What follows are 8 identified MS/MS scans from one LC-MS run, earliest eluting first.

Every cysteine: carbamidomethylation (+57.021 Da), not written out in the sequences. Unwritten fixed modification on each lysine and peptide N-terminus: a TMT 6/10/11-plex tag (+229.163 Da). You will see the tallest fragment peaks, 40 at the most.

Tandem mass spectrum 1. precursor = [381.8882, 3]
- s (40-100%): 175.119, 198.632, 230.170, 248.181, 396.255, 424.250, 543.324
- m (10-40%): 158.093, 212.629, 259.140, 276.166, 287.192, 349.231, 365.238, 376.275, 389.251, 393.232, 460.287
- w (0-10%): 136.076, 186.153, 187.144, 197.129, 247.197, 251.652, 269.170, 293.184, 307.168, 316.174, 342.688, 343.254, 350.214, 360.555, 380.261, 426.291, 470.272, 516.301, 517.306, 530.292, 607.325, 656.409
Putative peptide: GHLM(ox)AITR (prob. 99%)
Explained peaks: 158.093 y1-NH3, 175.119 y1, 212.629 b2^2+, 230.170 tag ion, 259.140 y2-NH3, 269.170 b3^2+, 276.166 y2, 287.192 b1, 342.688 b4^2+, 360.555 precursor-CH4SO^3+, 389.251 y3, 396.255 a2, 424.250 b2, 460.287 y4, 543.324 y5-CH4SO, 607.325 y5, 656.409 y6-CH4SO

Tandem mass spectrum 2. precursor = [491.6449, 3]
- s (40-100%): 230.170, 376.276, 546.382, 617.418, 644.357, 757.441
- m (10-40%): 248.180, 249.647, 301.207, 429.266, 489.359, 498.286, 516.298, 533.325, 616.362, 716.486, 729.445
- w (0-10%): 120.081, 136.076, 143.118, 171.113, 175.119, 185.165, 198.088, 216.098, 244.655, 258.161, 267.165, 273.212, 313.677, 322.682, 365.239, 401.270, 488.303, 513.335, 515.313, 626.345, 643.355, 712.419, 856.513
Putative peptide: AQSQLVAGIK (prob. 99%)
Explained peaks: 143.118 int. VA-CO, 171.113 int. VA, 198.088 int. QS-H2O, 216.098 int. QS, 230.170 tag ion, 273.212 a1, 301.207 b1, 376.276 y1, 401.270 a2, 429.266 b2, 488.303 a3, 489.359 y2, 498.286 b3-H2O, 516.298 b3, 546.382 y3, 616.362 a4, 617.418 y4, 626.345 b4-H2O, 644.357 b4, 716.486 y5, 729.445 a5, 757.441 b5, 856.513 b6

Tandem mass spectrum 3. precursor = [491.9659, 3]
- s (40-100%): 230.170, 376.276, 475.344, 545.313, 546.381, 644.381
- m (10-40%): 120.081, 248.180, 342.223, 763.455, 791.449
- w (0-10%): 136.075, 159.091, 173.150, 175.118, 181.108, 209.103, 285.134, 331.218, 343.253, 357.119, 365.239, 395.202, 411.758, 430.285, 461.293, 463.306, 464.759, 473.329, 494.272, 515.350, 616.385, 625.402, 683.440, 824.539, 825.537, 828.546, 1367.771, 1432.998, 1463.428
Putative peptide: TVDVFHAVK (prob. 99%)
Explained peaks: 120.081 F immonium, 181.108 int. HA-CO, 209.103 int. HA, 230.170 tag ion, 285.134 int. FH, 331.218 b1, 342.223 y4^2+, 376.276 y1, 430.285 b2, 464.759 b6^2+, 475.344 y2, 545.313 b3, 546.381 y3, 616.385 a4, 644.381 b4, 683.440 y4, 763.455 a5, 791.449 b5

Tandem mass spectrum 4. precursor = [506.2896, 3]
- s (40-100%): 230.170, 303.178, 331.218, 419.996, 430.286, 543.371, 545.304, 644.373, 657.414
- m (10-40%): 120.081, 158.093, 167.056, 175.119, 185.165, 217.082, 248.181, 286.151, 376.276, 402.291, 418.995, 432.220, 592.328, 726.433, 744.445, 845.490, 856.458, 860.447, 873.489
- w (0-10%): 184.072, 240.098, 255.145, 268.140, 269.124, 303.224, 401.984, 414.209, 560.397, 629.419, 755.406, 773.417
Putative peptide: TVLNSEVLEQR (prob. 99%)
Explained peaks: 158.093 y1-NH3, 175.119 y1, 217.082 int. SE, 230.170 tag ion, 286.151 y2-NH3, 303.178 y2, 303.224 a1, 331.218 b1, 402.291 a2, 414.209 y3-H2O, 430.286 b2, 432.220 y3, 543.371 b3, 545.304 y4, 629.419 a4, 644.373 y5, 657.414 b4, 726.433 b5-H2O, 744.445 b5, 755.406 y6-H2O, 773.417 y6, 845.490 a6, 856.458 b6-NH3, 860.447 y7, 873.489 b6

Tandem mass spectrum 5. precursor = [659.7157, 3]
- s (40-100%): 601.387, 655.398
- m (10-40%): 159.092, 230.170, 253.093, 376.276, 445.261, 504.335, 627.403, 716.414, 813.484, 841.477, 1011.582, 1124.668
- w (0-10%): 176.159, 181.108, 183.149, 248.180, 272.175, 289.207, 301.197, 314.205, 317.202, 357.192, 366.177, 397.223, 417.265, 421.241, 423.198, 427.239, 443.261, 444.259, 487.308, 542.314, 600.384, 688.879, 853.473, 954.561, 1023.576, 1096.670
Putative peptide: SQPIWIGLHDPQK (prob. 99%)
Explained peaks: 159.092 W immonium, 230.170 tag ion, 253.093 int. HD, 289.207 a1, 301.197 y3^2+, 317.202 b1, 357.192 int. WIG, 366.177 int. LHD, 376.276 y1, 397.223 int. PIW, 417.265 a2, 423.198 int. GLHD, 427.239 y5^2+, 445.261 b2, 487.308 y2-NH3, 504.335 y2, 542.314 b3, 601.387 y3, 627.403 a4, 655.398 b4, 688.879 b10^2+, 716.414 y4, 813.484 a5, 841.477 b5, 853.473 y5, 954.561 b6, 1011.582 b7, 1023.576 y7, 1096.670 a8, 1124.668 b8

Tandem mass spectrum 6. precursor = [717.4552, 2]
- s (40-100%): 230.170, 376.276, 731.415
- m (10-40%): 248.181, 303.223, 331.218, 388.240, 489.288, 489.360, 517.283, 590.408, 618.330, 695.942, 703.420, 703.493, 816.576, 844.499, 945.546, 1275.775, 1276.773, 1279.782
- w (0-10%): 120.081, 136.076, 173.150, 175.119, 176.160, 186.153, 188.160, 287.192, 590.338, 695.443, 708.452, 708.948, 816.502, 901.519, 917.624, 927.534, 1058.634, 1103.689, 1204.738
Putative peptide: TGETLLTLK (prob. 99%)
Explained peaks: 230.170 tag ion, 303.223 a1, 331.218 b1, 376.276 y1, 388.240 b2, 489.288 a3, 489.360 y2, 517.283 b3, 590.338 a4, 590.408 y3, 618.330 b4, 703.420 a5, 703.493 y4, 708.452 precursor-H2O^2+, 708.948 precursor-H2O^2+ 13C, 731.415 b5, 816.502 a6, 816.576 y5, 844.499 b6, 917.624 y6, 927.534 b7-H2O, 945.546 b7, 1058.634 b8, 1103.689 y8

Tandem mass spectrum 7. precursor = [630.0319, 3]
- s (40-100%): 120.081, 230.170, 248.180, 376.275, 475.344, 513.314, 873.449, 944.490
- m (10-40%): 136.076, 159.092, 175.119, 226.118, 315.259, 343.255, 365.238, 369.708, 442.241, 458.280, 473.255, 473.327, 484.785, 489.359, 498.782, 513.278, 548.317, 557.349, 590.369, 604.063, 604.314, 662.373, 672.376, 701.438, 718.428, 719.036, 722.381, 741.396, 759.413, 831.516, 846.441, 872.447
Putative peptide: LDVDSNAIIQDVK (prob. 99%)
Explained peaks: 230.170 tag ion, 315.259 a1, 343.255 b1, 376.275 y1, 458.280 b2, 475.344 y2, 557.349 b3, 590.369 y3, 672.376 b4, 718.428 y4, 741.396 b5-H2O, 759.413 b5, 831.516 y5, 873.449 b6, 944.490 b7

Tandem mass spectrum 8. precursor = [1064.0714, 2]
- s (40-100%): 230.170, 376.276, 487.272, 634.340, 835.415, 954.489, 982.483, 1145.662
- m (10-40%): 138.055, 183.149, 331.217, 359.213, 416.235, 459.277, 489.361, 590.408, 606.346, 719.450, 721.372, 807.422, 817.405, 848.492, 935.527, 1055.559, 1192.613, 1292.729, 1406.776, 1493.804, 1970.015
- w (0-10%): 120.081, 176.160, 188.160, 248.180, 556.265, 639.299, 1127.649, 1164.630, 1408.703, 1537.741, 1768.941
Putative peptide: EGAFSNFPISEETIK (prob. 99%)
Explained peaks: 120.081 F immonium, 230.170 tag ion, 331.217 a1, 359.213 b1, 376.276 y1, 416.235 b2, 459.277 a3, 487.272 b3, 489.361 y2, 556.265 int. PISEE, 590.408 y3, 606.346 a4, 634.340 b4, 719.450 y4, 721.372 b5, 807.422 a6, 817.405 b6-H2O, 835.415 b6, 848.492 y5, 935.527 y6, 954.489 a7, 982.483 b7, 1055.559 precursor-NH3^2+, 1127.649 y8-H2O, 1145.662 y8, 1164.630 a9, 1192.613 b9, 1292.729 y9, 1406.776 y10, 1408.703 b11, 1493.804 y11, 1537.741 b12, 1768.941 y14

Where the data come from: Sample source (organism): Homo sapiens. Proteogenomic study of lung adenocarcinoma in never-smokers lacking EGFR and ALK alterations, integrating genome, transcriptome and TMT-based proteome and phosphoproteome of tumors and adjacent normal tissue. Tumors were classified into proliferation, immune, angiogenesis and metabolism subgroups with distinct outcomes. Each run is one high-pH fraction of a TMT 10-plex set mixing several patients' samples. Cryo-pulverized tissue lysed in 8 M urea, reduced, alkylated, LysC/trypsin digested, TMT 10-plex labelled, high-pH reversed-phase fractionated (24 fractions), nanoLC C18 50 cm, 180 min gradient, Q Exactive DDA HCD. Proteins were proteolysed with trypsin. Peptides were fragmented with HCD and the spectra were recorded on Q Exactive.